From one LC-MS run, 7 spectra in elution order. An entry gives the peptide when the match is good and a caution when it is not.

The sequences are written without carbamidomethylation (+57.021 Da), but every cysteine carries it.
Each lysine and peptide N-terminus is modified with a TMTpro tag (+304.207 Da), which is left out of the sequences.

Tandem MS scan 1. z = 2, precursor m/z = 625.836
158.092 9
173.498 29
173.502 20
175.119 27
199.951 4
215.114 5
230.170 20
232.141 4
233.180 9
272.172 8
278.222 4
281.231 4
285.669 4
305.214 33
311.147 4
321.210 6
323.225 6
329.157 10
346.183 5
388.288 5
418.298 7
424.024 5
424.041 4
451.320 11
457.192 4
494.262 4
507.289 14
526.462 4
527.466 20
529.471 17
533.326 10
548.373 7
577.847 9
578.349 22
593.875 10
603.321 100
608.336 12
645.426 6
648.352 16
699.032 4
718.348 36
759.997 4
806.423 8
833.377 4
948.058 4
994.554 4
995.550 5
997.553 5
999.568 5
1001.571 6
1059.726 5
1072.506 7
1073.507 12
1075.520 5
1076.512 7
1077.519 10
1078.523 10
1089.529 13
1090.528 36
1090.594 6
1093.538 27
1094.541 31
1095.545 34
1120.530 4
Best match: IDDGTVNGR
Confidence: 95%
Competing matches: none close
Annotated peaks: {"603.321": "y6", "718.348": "y7", "305.214": "whole tag", "175.119": "y1", "648.352": "b3", "533.326": "b2", "329.157": "y3-NH3", "158.092": "y1-NH3", "806.423": "b5", "418.298": "b1", "346.183": "y3", "215.114": "y2-NH3", "232.141": "y2", "833.377": "y8"}

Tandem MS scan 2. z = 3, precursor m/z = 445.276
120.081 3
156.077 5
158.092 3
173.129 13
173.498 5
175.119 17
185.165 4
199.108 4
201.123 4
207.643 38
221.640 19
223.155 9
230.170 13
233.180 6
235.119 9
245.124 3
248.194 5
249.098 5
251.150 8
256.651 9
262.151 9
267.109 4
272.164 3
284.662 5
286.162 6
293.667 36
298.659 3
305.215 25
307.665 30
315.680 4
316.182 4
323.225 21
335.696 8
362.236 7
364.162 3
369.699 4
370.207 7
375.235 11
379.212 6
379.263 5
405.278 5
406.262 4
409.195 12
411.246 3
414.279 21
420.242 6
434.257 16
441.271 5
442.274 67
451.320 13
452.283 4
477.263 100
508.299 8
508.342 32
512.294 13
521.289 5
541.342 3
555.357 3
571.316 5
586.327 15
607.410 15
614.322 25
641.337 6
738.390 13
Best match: GDHLVGK
Confidence: 70%
Competing matches: something else (30%)
Annotated peaks: {"477.263": "b2", "508.342": "y2", "307.665": "b3^2", "305.215": "whole tag", "614.322": "b3", "607.410": "y3", "586.327": "a3", "451.320": "y1", "362.236": "b1", "298.659": "b3-H2O^2"}

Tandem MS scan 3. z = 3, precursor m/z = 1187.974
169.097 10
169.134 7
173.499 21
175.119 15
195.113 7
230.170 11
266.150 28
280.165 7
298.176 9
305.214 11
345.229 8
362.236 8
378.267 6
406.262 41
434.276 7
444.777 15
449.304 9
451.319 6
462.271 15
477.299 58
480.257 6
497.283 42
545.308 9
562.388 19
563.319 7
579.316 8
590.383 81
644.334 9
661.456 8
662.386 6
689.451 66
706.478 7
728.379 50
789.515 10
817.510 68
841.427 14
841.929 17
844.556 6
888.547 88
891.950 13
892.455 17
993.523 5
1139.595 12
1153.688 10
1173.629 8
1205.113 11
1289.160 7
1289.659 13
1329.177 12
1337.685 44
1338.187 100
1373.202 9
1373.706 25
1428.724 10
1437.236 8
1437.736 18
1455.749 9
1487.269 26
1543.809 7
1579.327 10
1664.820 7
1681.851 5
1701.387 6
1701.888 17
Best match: TALVQAPPAPVTVTETPEPAMPSGVYRPPGAR
Confidence: 90%
Competing matches: none close
Annotated peaks: {"1338.187": "y26^2 M+1", "888.547": "b6", "590.383": "b3", "817.510": "b5", "689.451": "b4", "477.299": "b2", "728.379": "y14^2", "1337.685": "y26^2", "497.283": "y5", "406.262": "b1", "266.150": "int. APP", "1373.706": "y27^2 M+1", "562.388": "a3", "1437.736": "y14-H2O", "841.929": "y16^2 M+1", "892.455": "y17^2 M+1", "462.271": "int. PPAPV", "175.119": "y1", "841.427": "y16^2", "891.950": "y17^2", "1289.659": "y25^2 M+1", "1139.595": "y11-NH3", "1329.177": "y26-NH3^2", "1205.113": "y23^2", "305.214": "whole tag", "1428.724": "y28-NH3^2", "169.097": "int. AP", "789.515": "a5", "1153.688": "b9", "1455.749": "y14", "1373.202": "y27^2", "644.334": "y12^2", "449.304": "a2", "298.176": "int. PVT", "661.456": "a4", "1437.236": "y28^2", "563.319": "int. PPAPVT", "280.165": "int. PVT-H2O", "1289.160": "y25^2", "1664.820": "y16-NH3", "195.113": "int. PP", "378.267": "a1", "480.257": "y5-NH3", "1681.851": "y16"}

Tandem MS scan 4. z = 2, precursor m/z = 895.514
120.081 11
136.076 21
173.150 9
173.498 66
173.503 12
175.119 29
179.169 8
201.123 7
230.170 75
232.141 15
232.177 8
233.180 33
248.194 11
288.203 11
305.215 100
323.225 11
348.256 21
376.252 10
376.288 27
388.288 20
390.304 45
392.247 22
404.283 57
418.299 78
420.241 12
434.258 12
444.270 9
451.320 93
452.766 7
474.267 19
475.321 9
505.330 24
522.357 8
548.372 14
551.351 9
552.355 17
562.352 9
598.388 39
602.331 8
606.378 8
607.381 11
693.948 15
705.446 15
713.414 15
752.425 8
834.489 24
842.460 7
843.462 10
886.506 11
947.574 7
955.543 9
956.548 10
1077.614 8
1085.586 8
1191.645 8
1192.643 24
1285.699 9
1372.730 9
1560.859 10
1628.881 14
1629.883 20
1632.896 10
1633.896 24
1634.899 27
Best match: ISTVELEDFK at M+1
Confidence: 80%
Competing matches: ISTITQEDFK (5%)
Annotated peaks (first sequence): {"305.215": "whole tag", "451.320": "y1", "418.299": "b1", "390.304": "a1", "598.388": "y2", "834.489": "b5", "505.330": "b2", "1192.643": "b8 M+1", "705.446": "b4", "713.414": "y3", "886.506": "precursor-NH3^2", "120.081": "F immonium", "607.381": "b3 M+1", "843.462": "y4 M+1", "956.548": "y5 M+1", "955.543": "y5", "606.378": "b3", "1191.645": "b8", "842.460": "y4", "947.574": "b6"}

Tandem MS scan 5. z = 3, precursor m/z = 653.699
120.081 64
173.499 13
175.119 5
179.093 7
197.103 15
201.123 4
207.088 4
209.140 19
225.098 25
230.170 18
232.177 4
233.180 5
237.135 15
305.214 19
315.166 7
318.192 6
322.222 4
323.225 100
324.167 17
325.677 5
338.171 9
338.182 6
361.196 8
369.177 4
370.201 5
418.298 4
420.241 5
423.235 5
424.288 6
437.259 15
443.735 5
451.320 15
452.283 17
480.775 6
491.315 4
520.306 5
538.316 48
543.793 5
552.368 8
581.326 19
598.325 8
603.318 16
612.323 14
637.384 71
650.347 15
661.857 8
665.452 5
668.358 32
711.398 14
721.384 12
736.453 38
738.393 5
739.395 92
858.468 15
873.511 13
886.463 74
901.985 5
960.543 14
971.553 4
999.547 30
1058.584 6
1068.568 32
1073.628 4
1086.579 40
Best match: no confident match

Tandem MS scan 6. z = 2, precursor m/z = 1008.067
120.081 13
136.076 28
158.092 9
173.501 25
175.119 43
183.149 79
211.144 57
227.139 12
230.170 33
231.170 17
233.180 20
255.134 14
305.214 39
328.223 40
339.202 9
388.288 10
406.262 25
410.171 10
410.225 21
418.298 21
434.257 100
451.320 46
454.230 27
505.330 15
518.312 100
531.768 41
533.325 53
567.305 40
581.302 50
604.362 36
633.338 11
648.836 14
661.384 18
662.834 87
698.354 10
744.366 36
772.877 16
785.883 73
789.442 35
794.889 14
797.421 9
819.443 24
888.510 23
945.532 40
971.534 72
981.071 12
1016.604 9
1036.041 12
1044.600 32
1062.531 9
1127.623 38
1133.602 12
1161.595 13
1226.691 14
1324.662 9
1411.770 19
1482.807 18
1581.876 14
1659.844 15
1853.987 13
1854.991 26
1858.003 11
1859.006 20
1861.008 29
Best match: EVAGQVGVPLQDLMVR
Confidence: 99%
Competing matches: none close
Annotated peaks: {"518.312": "y4", "434.257": "b1", "183.149": "int. PL-CO", "971.534": "y8", "211.144": "int. PL", "533.325": "b2", "175.119": "y1", "945.532": "b7", "305.214": "whole tag", "1127.623": "y10", "744.366": "y6-NH3", "604.362": "b3", "789.442": "b5", "1044.600": "b8", "454.230": "int. PLQD", "406.262": "a1", "888.510": "b6", "1411.770": "y13", "1482.807": "y14", "661.384": "b4", "505.330": "a2", "1226.691": "y11", "1581.876": "y15", "633.338": "y5", "698.354": "int. PLQDLM", "1016.604": "a8", "339.202": "int. PLQ", "158.092": "y1-NH3"}

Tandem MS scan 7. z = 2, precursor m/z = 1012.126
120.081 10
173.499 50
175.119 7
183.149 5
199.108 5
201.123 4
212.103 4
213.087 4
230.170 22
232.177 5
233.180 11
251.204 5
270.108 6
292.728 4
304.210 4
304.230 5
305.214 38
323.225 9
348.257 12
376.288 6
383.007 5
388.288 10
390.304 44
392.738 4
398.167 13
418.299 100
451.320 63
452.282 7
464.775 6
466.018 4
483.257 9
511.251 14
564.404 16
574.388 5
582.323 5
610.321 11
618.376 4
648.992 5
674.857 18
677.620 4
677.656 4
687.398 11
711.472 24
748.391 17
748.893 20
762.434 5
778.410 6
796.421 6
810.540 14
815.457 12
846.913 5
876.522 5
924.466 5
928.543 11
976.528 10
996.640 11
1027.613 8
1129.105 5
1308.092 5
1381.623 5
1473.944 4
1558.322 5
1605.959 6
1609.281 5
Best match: IPGDQIVSVVFIK
Confidence: 98%
Competing matches: none close
Annotated peaks: {"418.299": "b1", "451.320": "y1", "390.304": "a1", "305.214": "whole tag", "711.472": "y3", "564.404": "y2", "511.251": "int. PGDQI", "810.540": "y4", "398.167": "int. PGDQ", "815.457": "b5", "687.398": "b4", "610.321": "int. PGDQIV", "928.543": "b6", "996.640": "y6", "120.081": "F immonium", "1027.613": "b7", "1605.959": "y12", "270.108": "int. PGD"}

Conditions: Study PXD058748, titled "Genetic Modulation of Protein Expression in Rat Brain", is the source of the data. Organism(s): Rattus norvegicus. Digested with trypsin. Instrument: Orbitrap Fusion (fragmentation by HCD).